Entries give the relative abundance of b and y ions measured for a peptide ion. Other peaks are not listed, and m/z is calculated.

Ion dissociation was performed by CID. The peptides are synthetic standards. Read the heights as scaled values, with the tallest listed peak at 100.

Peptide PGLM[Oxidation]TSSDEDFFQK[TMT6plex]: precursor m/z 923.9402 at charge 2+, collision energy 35
376.276: I = 38.45 <y1> | 415.201: I = 15.38 <b4> | 504.334: I = 35.89 <y2> |
516.249: I = 5.13 <b5> | 603.281: I = 5.13 <b6> | 651.403: I = 61.52 <y3> |
690.313: I = 5.13 <b7> | 790.361: I = 5.13 <y11++> | 798.471: I = 100.00 <y4> |
805.340: I = 43.58 <b8> | 846.903: I = 7.69 <y12++> | 875.414: I = 2.56 <y13++> |
913.498: I = 25.63 <y5> | 934.382: I = 5.13 <b9> | 1042.541: I = 82.03 <y6> |
1049.409: I = 41.02 <b10> | 1157.568: I = 48.71 <y7> | 1196.478: I = 7.69 <b11> |
1244.600: I = 66.65 <y8> | 1331.632: I = 56.40 <y9> | 1343.546: I = 5.13 <b12> |
1432.679: I = 53.86 <y10> | 1471.605: I = 7.69 <b13> | 1579.715: I = 5.13 <y11> |
1692.799: I = 2.56 <y12>

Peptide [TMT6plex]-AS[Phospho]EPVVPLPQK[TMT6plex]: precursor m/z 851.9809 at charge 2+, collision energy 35
301.207: I = 5.00 <b1> | 376.276: I = 14.00 <y1> | 468.206: I = 4.00 <b2> |
504.334: I = 1.00 <y2> | 597.248: I = 12.00 <b3> | 601.387: I = 42.99 <y3> |
618.382: I = 2.00 <y9++> | 694.301: I = 4.00 <b4> | 714.471: I = 3.00 <y4> |
793.369: I = 28.00 <b5> | 811.524: I = 100.00 <y5> | 892.438: I = 41.99 <b6> |
910.592: I = 12.00 <y6> | 1009.661: I = 2.00 <y7> | 1102.575: I = 17.00 <b8> |
1106.714: I = 50.98 <y8> | 1235.756: I = 15.00 <y9> | 1327.686: I = 6.00 <b10>

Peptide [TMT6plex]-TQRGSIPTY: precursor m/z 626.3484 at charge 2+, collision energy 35
182.081: I = 2.00 <y1> | 283.129: I = 17.00 <y2> | 331.218: I = 5.00 <b1> |
336.703: I = 4.00 <b4++> | 380.182: I = 81.98 <y3> | 436.761: I = 37.99 <b6++> |
459.276: I = 3.00 <b2> | 485.288: I = 33.01 <b7++> | 493.266: I = 4.00 <y4> |
535.811: I = 71.00 <b8++> | 580.298: I = 1.00 <y5> | 615.378: I = 9.00 <b3> |
637.319: I = 1.00 <y6> | 672.399: I = 2.00 <b4> | 759.431: I = 12.00 <b5> |
793.420: I = 3.00 <y7> | 872.515: I = 100.00 <b6> | 921.479: I = 7.00 <y8> |
1070.616: I = 4.00 <b8>

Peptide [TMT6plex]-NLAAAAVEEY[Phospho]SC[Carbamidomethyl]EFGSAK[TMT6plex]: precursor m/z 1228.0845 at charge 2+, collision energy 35
344.213: I = 6.00 <b1> | 376.276: I = 43.99 <y1> | 447.313: I = 12.00 <y2> |
457.297: I = 34.01 <b2> | 528.334: I = 60.99 <b3> | 534.345: I = 10.00 <y3> |
591.366: I = 33.01 <y4> | 599.371: I = 62.99 <b4> | 670.409: I = 85.01 <b5> |
679.288: I = 3.00 <y9++> | 738.435: I = 46.00 <y5> | 741.446: I = 100.00 <b6> |
743.810: I = 6.00 <y10++> | 808.331: I = 7.00 <y11++> | 840.514: I = 89.01 <b7> |
857.865: I = 10.00 <y12++> | 867.477: I = 25.00 <y6> | 893.384: I = 9.00 <y13++> |
928.902: I = 9.00 <y14++> | 964.421: I = 8.00 <y15++> | 969.557: I = 79.00 <b8> |
999.940: I = 15.00 <y16++> | 1027.508: I = 30.00 <y7> | 1056.482: I = 16.00 <y17++> |
1098.599: I = 68.02 <b9> | 1114.540: I = 58.98 <y8> | 1341.629: I = 27.00 <b10> |
1357.570: I = 37.99 <y9> | 1428.661: I = 8.00 <b11> | 1486.612: I = 18.99 <y10> |
1588.692: I = 8.00 <b12> | 1615.655: I = 10.00 <y11> | 1714.723: I = 41.99 <y12> |
1717.734: I = 22.00 <b13> | 1785.760: I = 49.00 <y13> | 1856.797: I = 34.01 <y14> |
1864.803: I = 18.99 <b14> | 1921.824: I = 9.00 <b15> | 1927.835: I = 29.00 <y15> |
1998.872: I = 23.00 <y16>

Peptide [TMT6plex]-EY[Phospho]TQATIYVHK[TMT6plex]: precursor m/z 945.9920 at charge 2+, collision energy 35
359.213: I = 12.00 <b1> | 376.276: I = 37.99 <y1> | 495.303: I = 5.00 <y6++> |
513.335: I = 64.01 <y2> | 594.851: I = 1.00 <y8++> | 602.242: I = 8.00 <b2> |
612.403: I = 32.01 <y3> | 645.374: I = 2.00 <y9++> | 703.290: I = 6.00 <b3> |
758.358: I = 6.00 <b10++> | 766.889: I = 2.00 <y10++> | 775.466: I = 75.98 <y4> |
831.349: I = 23.00 <b4> | 888.550: I = 100.00 <y5> | 902.386: I = 30.00 <b5> |
989.598: I = 24.00 <y6> | 1003.434: I = 6.00 <b6> | 1060.635: I = 20.00 <y7> |
1116.518: I = 11.00 <b7> | 1188.694: I = 9.00 <y8> | 1279.581: I = 37.01 <b8> |
1289.741: I = 9.00 <y9> | 1378.649: I = 45.00 <b9> | 1515.708: I = 21.00 <b10> |
1532.771: I = 8.00 <y10>

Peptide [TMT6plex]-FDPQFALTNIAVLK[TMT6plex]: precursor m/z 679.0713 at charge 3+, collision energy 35
376.276: I = 100.00 <y1> | 377.239: I = 11.67 <b1> | 386.778: I = 1.67 <y5++> |
443.800: I = 1.67 <y6++> | 489.360: I = 73.31 <y2> | 492.266: I = 5.00 <b2> |
550.866: I = 1.67 <y8++> | 588.428: I = 34.99 <y3> | 589.318: I = 10.00 <b3> |
659.465: I = 56.67 <y4> | 659.918: I = 18.33 <y10++> | 717.377: I = 5.00 <b4> |
723.948: I = 5.00 <y11++> | 772.549: I = 5.00 <y5> | 829.988: I = 5.00 <y13++> |
864.445: I = 3.33 <b5> | 886.592: I = 3.33 <y6> | 935.482: I = 6.67 <b6> |
1048.567: I = 6.67 <b7> | 1263.657: I = 1.67 <b9>